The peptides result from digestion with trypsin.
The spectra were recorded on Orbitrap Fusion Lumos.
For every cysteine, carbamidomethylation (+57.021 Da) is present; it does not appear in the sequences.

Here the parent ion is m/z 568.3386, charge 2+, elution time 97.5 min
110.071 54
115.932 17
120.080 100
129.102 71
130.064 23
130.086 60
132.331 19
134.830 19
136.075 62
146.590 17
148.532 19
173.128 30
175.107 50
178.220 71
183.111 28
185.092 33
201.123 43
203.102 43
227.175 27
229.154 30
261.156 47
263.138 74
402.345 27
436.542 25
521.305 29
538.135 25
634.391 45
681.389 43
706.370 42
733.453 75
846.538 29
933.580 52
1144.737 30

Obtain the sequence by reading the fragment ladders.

The precursor at m/z 568.3386, charge 2+, has a neutral mass of 1134.663 Da.

y series, reading in from the C-terminus, initial value water plus a proton (19.018):
y2 261.156: +242.138 = a gap consistent with E + L/I, or K + N
y4 521.305: +260.149 = a gap consistent with F + L/I
y5 634.391: +113.086 = L/I
y6 733.453: +99.062 = V
y7 846.538: +113.085 = L/I
y8 933.580: +87.042 = S
Intact peptide (MH+) less the final y ion: 202.09 = a gap consistent with A + M, or T + T

Partial sequence: (202.09 Da)SLVL(260.149 Da)(242.138 Da). Read L as L or I.

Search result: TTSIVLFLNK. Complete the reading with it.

- TT: calculated 202.095, observed 202.09
- FL: calculated 260.152, observed 260.149
- NK: calculated 242.138, observed 242.138
Its calculated mass is 1134.665 Da, and the precursor gives 1134.663.

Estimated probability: 0.99
Fragment annotation: y2 = 261.156 | y4 = 521.305 | y5 = 634.391 | y6 = 733.453 | y7 = 846.538 | y8 = 933.580 | b2 = 203.102 | y1-H2O = 129.102 | y1-NH3 = 130.086 | b2-H2O = 185.092 | a2 = 175.107 | int SI-CO = 173.128 | int SI-H2O = 183.111 | int SI = 201.123 | immonium F = 120.080